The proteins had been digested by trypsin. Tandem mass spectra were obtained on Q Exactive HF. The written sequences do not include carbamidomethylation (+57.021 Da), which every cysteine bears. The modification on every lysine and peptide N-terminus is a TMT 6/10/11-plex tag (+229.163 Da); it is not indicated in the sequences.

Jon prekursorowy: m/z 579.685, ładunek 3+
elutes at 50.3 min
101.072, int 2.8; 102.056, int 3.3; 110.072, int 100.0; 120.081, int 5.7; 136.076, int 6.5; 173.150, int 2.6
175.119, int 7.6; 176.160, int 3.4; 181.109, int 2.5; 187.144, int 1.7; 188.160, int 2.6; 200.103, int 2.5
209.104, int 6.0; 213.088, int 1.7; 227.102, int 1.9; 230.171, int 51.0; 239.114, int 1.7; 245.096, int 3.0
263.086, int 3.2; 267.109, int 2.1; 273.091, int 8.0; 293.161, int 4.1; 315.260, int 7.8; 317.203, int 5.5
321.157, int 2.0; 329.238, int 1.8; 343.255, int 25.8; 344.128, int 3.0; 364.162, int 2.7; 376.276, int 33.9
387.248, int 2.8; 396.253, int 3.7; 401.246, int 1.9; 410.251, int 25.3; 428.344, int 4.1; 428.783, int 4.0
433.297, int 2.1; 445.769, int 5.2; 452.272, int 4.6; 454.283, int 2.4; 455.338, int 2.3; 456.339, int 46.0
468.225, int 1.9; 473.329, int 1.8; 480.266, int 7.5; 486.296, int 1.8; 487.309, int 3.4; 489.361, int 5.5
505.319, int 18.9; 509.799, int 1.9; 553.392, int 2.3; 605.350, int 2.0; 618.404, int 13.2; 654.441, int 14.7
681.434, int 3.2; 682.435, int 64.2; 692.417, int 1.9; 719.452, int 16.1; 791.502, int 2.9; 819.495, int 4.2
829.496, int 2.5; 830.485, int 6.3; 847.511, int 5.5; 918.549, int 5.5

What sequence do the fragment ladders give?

From precursor m/z 579.685 and charge 3+, the neutral mass comes to 1736.033 Da.

Here is the y series, read from the C-terminus and starting from water plus a proton (19.018):
y1 376.276: +357.258 = K(+229.16)
y2 505.319: +129.043 = E
y3 618.404: +113.085 = L/I
y4 719.452: +101.048 = T
y5 847.511: +128.059 = Q
y6 918.549: +71.038 = A
Step from the last y ion to MH+: 818.49 = an unread stretch

Series: b; read from: N-terminus; start: a proton (1.007):
b1 343.255: +342.248 = L/I with the terminal +229.16
b2 456.339: +113.084 = L/I
b3 553.392: +97.053 = P
b4 682.435: +129.043 = E
b5 819.495: +137.060 = H

Record: peptide LLPEHAQTLEK, matched; mass 1736.024 Da, calculated. Note that the steps do not separate L from I.

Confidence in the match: almost certain, 99%
Interpreted peaks: 101.072 [immonium Q], 102.056 [immonium E], 110.072 [immonium H], 181.109 [int. HA-CO], 200.103 [int. AQ], 209.104 [int. HA], 227.102 [int. PE], 230.171 [tag ion], 239.114 [int. EH-CO], 267.109 [int. EH], 315.260 [a1], 343.255 [b1], 364.162 [int. PEH], 376.276 [y1], 401.246 [b5-H2O²⁺], 410.251 [b5²⁺], 428.344 [a2], 445.769 [b6²⁺], 456.339 [b2], 487.309 [y2-H2O], 505.319 [y2], 509.799 [b7²⁺], 553.392 [b3], 618.404 [y3], 654.441 [a4], 682.435 [b4], 719.452 [y4], 791.502 [a5], 819.495 [b5], 829.496 [y5-H2O], 830.485 [y5-NH3], 847.511 [y5], 918.549 [y6]